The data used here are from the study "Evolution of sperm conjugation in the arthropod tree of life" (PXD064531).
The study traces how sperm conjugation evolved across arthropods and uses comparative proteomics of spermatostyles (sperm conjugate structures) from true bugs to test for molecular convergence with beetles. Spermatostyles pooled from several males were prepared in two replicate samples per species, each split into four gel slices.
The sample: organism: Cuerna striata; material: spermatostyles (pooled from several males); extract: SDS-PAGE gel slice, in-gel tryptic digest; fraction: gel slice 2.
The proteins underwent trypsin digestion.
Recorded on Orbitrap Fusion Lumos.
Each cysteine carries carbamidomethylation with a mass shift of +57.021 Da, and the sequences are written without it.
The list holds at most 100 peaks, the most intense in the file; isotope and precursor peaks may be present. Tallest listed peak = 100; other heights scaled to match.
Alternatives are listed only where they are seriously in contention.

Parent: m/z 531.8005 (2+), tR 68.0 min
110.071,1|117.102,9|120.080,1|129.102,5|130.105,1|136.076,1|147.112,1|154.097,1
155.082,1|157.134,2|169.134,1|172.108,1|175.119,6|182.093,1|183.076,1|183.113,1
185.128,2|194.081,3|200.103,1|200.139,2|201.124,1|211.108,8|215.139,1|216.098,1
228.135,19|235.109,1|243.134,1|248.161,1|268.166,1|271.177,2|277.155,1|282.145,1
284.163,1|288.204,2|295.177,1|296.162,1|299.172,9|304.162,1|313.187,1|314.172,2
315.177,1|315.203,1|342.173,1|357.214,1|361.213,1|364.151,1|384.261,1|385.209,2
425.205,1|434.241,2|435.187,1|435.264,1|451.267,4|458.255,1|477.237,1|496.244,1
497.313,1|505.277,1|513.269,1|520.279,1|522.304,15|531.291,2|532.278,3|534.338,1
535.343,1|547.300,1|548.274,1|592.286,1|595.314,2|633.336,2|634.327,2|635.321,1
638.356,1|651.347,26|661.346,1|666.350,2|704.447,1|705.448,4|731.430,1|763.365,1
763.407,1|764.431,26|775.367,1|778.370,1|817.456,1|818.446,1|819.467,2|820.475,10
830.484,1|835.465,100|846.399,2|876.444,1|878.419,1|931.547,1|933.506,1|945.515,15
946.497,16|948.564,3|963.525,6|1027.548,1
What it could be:
1. VQAIEAYLR | 99%
Modifications: none; Theoretical neutral mass: 1061.5869 Da; Error: -0.5 ppm; Share of listed intensity explained: 78%; Bonds covered: 8 of 8; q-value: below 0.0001; Measured neutral mass: 1061.586 Da
Ions assigned: 835.465 (y7), 764.431 (y6), 651.347 (y5), 228.135 (b2), 946.497 (y8-NH3), 945.515 (y8-H2O), 522.304 (y4), 299.172 (b3), 211.108 (b2-NH3), 175.119 (y1), 963.525 (y8), 451.267 (y3), 385.209 (internal AIEA), 633.336 (y5-H2O), 595.314 (b6-NH3), 271.177 (a3), 434.241 (y3-NH3), 314.172 (internal AIE), 185.128 (internal AI), 288.204 (y2), 200.139 (a2), 157.134 (internal AI-CO), 200.103 (internal QA), 243.134 (internal IE), 818.446 (y7-NH3), 136.076 (imm(Y)), 505.277 (y4-NH3), 282.145 (b3-NH3), 296.162 (internal AIE-H2O), 364.151 (internal EAY), 172.108 (internal QA-CO), 315.177 (internal AIE iso1), 817.456 (y7-H2O), 313.187 (internal QAI), 477.237 (internal IEAY), 215.139 (internal IE-CO), 277.155 (internal YL), 235.109 (internal AY)